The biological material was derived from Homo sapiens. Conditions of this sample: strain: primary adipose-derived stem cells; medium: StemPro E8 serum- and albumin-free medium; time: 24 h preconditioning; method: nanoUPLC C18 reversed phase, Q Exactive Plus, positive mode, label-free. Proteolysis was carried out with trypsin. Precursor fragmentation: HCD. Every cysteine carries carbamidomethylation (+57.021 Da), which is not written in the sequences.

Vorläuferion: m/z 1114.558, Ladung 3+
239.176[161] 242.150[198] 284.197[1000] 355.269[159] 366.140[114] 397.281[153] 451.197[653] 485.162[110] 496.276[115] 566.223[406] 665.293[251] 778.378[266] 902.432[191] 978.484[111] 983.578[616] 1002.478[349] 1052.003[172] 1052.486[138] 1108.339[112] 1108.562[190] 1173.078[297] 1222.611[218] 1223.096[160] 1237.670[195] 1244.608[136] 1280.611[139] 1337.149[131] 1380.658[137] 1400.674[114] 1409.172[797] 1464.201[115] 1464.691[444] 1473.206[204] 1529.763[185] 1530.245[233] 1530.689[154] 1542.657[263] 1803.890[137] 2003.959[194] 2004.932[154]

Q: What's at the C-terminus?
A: K, lysine.

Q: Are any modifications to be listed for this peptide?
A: None.

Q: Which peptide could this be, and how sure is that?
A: AVILQGSNDVELVAEGNSRFTYTVLVDGCSK (prob. 0.99)

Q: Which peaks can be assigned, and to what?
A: 451.197 y4+, 566.223 y5+, 665.293 y6+, 778.378 y7+, 978.484 y9+, 1803.890 y16+, 902.432 y16++, 2003.959 y18+, 1002.478 y18++, 1052.003 y19++, 1108.562 y20++, 1173.078 y21++, 1222.611 y22++, 1337.149 y24++, 1380.658 y25++, 1409.172 y26++, 1473.206 y27++, 1529.763 y28++, 284.197 b3+, 397.281 b4+, 1400.674 y26-NH3++, 1464.201 y27-H2O++, 1464.691 y27-NH3++, 242.150 int LQ